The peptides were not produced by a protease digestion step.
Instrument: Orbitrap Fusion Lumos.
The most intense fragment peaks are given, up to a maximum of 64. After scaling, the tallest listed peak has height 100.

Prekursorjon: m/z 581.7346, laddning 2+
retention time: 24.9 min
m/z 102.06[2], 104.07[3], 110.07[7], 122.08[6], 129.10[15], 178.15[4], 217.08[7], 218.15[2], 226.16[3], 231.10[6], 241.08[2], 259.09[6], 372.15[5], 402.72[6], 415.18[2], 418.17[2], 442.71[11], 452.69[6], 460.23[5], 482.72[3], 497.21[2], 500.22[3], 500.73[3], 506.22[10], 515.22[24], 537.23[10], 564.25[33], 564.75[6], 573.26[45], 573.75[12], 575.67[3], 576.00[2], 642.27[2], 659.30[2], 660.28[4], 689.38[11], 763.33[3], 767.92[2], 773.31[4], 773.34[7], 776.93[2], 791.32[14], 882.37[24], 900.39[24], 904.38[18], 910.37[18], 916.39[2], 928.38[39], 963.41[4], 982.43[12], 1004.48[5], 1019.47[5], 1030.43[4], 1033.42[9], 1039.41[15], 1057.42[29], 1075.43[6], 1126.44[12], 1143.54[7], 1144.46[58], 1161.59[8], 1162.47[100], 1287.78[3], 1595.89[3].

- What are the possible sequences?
  EEMNRMHES (0.99)

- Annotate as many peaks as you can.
    372.15 y3
  659.30 y5
  773.34 y6
  904.38 y7
  452.69 y7++
  1033.42 y8
  259.09 b2
  660.28 b5
  791.32 b6
  928.38 b7
  1057.42 b8
  217.08 y2-H2O
  241.08 b2-H2O
  642.27 b5-H2O
  773.31 b6-H2O
  910.37 b7-H2O
  1039.41 b8-H2O
  102.06 a1
  231.10 a2
  763.33 a6
  900.39 a7
  1162.47 precursor
  110.07 immonium H

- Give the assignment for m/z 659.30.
  At m/z 659.30 the ion is y5, which denotes the last 5 residues (RMHES), charge 1+.

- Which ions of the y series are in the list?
  y3, y5, y6, y7 and y8.

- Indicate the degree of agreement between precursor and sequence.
  Compared with the calculated m/z (581.7344), the error amounts to +0.3 ppm.

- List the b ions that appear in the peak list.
  b2, b5, b6, b7 and b8.